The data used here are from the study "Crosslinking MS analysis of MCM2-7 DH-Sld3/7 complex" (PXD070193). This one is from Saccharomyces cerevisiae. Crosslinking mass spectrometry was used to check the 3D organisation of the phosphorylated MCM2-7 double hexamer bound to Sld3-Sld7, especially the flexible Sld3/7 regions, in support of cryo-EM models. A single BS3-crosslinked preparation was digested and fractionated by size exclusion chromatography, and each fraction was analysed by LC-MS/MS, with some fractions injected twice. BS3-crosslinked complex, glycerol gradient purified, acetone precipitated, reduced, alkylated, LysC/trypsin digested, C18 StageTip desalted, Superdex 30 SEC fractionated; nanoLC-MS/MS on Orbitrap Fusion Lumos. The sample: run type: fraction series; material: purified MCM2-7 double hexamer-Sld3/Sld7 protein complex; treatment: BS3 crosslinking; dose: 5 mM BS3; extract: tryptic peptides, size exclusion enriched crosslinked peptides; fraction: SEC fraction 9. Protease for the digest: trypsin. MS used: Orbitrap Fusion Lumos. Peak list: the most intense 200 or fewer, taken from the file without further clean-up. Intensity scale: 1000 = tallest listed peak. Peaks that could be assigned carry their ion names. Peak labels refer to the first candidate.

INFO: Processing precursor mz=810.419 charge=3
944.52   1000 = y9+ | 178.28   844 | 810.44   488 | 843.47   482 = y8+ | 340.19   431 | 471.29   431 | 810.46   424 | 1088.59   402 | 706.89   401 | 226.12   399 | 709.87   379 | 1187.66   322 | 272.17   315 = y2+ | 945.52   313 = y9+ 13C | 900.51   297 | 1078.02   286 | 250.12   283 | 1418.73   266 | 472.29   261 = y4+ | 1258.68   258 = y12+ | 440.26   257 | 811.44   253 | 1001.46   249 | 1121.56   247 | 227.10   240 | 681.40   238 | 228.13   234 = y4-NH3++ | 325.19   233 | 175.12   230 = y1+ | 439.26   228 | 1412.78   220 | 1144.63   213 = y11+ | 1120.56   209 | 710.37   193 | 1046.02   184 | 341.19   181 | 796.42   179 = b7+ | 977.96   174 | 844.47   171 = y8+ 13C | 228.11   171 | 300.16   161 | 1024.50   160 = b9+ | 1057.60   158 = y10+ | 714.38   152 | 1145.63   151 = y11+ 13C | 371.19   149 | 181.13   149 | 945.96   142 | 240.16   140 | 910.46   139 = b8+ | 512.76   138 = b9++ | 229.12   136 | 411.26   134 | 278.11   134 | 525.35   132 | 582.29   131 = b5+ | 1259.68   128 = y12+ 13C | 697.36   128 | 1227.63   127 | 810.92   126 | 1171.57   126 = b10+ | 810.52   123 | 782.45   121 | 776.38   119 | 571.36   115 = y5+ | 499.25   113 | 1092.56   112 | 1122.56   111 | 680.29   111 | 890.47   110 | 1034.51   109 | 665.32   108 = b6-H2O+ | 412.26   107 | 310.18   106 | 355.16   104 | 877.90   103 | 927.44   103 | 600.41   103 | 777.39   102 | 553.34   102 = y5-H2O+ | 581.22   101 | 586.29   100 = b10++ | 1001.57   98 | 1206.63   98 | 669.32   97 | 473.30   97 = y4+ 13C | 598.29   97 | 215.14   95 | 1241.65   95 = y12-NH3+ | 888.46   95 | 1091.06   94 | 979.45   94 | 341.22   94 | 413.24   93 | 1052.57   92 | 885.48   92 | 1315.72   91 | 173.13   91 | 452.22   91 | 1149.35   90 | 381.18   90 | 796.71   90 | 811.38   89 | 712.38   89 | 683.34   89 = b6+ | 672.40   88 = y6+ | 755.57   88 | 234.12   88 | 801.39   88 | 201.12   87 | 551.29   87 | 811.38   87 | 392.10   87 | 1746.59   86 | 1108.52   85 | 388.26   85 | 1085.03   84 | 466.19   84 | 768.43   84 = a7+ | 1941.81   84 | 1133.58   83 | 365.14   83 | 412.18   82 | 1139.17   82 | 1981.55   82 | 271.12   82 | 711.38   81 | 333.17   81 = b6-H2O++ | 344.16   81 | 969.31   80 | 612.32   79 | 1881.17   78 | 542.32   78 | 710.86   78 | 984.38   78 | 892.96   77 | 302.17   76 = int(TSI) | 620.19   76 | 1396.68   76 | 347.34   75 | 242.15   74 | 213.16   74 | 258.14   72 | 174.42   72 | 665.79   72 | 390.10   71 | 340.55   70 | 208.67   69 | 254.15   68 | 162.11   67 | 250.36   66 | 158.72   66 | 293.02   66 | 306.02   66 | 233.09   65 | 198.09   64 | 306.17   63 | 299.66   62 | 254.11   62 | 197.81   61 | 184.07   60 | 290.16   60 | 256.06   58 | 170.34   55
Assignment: [Acetyl]-HTTSITINNFNSITGNTVSLPR - 60%